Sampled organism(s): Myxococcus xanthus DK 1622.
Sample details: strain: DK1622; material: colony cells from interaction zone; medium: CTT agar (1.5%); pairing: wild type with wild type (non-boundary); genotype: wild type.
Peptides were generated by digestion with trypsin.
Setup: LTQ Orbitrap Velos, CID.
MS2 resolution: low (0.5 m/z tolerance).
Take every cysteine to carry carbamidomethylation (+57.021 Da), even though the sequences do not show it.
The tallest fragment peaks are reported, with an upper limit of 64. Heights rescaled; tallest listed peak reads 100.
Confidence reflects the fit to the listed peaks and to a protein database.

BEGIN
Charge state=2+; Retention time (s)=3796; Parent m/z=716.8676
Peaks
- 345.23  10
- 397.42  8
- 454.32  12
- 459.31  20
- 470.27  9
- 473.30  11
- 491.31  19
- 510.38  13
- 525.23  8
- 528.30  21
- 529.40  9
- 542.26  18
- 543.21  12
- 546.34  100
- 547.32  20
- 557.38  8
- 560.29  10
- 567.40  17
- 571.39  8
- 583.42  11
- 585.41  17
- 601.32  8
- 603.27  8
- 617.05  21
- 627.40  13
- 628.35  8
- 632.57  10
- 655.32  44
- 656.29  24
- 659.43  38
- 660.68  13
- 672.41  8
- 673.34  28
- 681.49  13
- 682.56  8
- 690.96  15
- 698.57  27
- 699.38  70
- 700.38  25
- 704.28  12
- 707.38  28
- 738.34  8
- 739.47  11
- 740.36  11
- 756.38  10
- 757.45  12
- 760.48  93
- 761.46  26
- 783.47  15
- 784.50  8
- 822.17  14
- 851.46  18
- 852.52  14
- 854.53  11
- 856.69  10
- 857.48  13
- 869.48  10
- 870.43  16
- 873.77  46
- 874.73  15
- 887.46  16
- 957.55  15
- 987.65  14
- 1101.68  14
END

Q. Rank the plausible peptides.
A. EAMNNLTISNGLR
Certainty: very high, 99%

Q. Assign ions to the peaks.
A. 345.23: y(3), 459.31: y(4), 546.34: y(5), 659.43: y(6), 760.48: y(7), 873.77: y(8), 987.65: y(9), 1101.68: y(10), 617.05: y(11)^2+, 560.29: b(5), 673.34: b(6), 887.46: b(8), 528.30: y(5)-H2O, 542.26: b(5)-H2O, 655.32: b(6)-H2O, 756.38: b(7)-H2O, 869.48: b(8)-H2O, 870.43: b(8)-NH3, 529.40: y(5)-H2O isotope, 547.32: y(5) isotope, 761.46: y(7) isotope, 874.73: y(8) isotope

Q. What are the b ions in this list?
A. b5, b6 and b8.

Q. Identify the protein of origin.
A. Oxidoreductase, short chain dehydrogenase/reductase family (MXAN_0915, Q1DDU7), residues 144 to 156.